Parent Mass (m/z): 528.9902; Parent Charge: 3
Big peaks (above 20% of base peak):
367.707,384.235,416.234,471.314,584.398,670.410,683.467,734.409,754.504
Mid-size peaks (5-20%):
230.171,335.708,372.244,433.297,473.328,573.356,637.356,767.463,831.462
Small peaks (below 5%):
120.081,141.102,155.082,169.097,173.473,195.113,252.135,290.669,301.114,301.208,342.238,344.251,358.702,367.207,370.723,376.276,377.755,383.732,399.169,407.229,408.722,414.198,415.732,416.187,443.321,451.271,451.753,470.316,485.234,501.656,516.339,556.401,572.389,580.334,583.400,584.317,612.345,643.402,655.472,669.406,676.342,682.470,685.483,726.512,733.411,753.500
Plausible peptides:
1. [+229.1629]-AAVLVAPPGM[+15.9949]GK[+229.1629] [99%]
PTMs: a TMT 6/10/11-plex tag on the N-terminus, oxidation on M10 and a TMT 6/10/11-plex tag on K12
Formula: C66[13C]8H127N15[15N]2O18S
Theoretical neutral mass: 1583.9475 Da
Mass error: +0.8 ppm
Explained intensity: 90%
Bond coverage: 11 of 11
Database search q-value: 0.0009
Protein match: AAA+ ATPase domain-containing protein (CHLRE_17g747247v5, A0A2K3CS49)
Order not shown by the fragments: none
Matched peaks:
mz,ion
376.276,y1
433.297,y2
580.334,y3
290.669,y3++
637.356,y4
734.409,y5
367.707,y5++
831.462,y6
416.234,y6++
451.753,y7++
301.208,b1
372.244,b2
471.314,b3
584.398,b4
683.467,b5
754.504,b6
516.339,y3-CH4SO
573.356,y4-CH4SO
670.410,y5-CH4SO
335.708,y5-CH4SO++
767.463,y6-CH4SO
384.235,y6-CH4SO++
344.251,a2
443.321,a3
556.401,a4
655.472,a5
726.512,a6
141.102,int AP-CO
155.082,int PG
169.097,int AP
195.113,int PP
252.135,int PPG
399.169,int PPGM[+15.9949]
230.171,cleaved tag

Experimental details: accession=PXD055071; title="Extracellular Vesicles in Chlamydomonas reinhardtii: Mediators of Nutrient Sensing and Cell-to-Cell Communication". Organism: Chlamydomonas reinhardtii. Sample conditions: material: extracellular vesicles from culture medium. The protease here was trypsin. How were the spectra acquired? On Orbitrap Fusion, using HCD.